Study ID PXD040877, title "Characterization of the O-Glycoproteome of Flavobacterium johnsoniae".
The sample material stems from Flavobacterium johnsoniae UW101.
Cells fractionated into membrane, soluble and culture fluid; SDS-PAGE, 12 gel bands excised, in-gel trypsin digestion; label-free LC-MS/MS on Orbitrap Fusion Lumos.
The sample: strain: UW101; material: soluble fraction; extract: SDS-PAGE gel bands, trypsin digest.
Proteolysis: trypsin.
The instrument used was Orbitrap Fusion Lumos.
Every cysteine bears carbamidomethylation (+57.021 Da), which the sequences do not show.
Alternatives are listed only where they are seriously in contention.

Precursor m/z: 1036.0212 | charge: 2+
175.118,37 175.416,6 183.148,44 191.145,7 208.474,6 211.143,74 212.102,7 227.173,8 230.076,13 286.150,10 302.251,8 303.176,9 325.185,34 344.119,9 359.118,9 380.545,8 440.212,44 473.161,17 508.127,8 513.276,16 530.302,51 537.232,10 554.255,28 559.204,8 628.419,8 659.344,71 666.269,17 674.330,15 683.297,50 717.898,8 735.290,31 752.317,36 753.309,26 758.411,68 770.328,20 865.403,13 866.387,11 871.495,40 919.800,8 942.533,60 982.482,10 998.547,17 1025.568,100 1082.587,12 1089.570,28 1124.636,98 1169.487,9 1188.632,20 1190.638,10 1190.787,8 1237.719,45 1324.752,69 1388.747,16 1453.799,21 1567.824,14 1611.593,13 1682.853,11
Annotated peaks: 175.118 y1 +R | 303.176 y2 +Q | 530.302 y4 +NI | 659.344 y5 +E | 758.411 y6 +V | 871.495 y7 +L | 942.533 y8 +A | 1089.570 y9 +M(ox) | 1188.632 y10 +V | 1388.747 y12 +SL | 211.143 b2 +(+26)-IA | 325.185 b3 +N | 440.212 b4 +D | 554.255 b5 +N | 683.297 b6 +E | 770.328 b7 +S | 982.482 b9 +LV | 286.150 y2-17 | 513.276 y4-17 | 1025.568 y9-64 | 1124.636 y10-64 | 1237.719 y11-64 | 1324.752 y12-64 | 1453.799 y13-64 | 1682.853 y15-64 | 537.232 b5-17 | 666.269 b6-17 | 752.317 b7-18 | 865.403 b8-18 | 866.387 b8-17 | 183.148 a2 | 230.076 int ND | 344.119 int NDN | 359.118 int DNE | 473.161 int NDNE
Assignment: (+26)-IANDNESLVM(ox)ALVENIQR [85%]
Modified residues: an acetaldehyde adduct on the N-terminus and oxidation on M10; Calculated mass: 2070.0416 Da; Precursor mass error: -6.6 ppm; Protein: ParB-like partition protein (Fjoh_0203, A5FNH8); Residues: 116-133